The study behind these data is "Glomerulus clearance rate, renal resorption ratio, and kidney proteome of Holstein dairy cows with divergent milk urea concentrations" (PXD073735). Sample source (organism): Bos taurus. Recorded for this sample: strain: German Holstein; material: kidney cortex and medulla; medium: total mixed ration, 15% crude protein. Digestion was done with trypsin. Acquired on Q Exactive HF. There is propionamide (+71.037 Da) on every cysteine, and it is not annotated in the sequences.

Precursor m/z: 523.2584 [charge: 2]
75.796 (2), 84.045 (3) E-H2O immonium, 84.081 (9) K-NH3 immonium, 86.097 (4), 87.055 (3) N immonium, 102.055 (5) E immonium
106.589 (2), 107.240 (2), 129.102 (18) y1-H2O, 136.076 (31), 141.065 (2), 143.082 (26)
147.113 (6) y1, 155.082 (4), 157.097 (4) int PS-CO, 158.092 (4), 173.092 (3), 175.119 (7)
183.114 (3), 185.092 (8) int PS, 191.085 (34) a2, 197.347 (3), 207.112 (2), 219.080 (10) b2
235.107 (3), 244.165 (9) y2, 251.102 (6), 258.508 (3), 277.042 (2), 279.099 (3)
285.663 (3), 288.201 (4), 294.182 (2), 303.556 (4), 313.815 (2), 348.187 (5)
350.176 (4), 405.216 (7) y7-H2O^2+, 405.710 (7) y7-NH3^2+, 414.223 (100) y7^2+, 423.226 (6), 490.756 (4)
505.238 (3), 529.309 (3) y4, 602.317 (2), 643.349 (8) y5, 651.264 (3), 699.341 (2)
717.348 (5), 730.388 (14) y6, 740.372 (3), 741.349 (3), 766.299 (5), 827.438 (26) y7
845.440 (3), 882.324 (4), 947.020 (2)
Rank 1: SMPSNERPK
Conf.: 99%
Calculated mass: 1044.5022 Da
Error: +0.0 ppm
Protein match: Lectin, mannose binding 1 (LMAN1, F1ME46)
Residues: 515-523
Protein's organism: Bos taurus
Precursor neutral mass: 1044.502 Da
Stretches of unproven order: S1-M2, E6-R7